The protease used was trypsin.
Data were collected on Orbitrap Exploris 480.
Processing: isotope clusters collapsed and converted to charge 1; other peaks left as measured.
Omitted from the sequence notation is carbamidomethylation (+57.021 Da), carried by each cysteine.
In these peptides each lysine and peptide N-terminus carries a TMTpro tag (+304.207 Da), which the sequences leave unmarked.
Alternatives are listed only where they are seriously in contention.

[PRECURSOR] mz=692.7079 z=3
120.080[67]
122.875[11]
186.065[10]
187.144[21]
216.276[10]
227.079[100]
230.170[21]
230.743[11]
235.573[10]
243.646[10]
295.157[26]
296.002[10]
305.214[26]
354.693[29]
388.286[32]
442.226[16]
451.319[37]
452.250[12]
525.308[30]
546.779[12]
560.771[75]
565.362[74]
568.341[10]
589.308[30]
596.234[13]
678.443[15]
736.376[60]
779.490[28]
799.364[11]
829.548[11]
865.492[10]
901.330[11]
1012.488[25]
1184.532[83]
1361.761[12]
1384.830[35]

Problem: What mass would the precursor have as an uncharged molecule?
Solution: That works out to 2075.102 Da: (m/z − 1.00728) × 3.

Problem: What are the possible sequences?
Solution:
#1 M[Oxidation]HFFEGDITINK | high

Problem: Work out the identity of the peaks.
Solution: 120.08: immonium F; 295.16: b2++; 305.21: whole tag; 442.23: b4++; 451.32: y1; 452.25: b1; 525.31: b2-CH4SO; 565.36: y2; 589.31: b2; 678.44: y3; 736.38: b3; 779.49: y4; 1012.49: b5; 1184.53: b7

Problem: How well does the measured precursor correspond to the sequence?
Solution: Theory gives m/z 692.7075; the error is then +0.6 ppm.

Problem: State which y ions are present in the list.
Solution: y1, y2, y3 and y4.

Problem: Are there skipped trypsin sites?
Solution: No site was missed.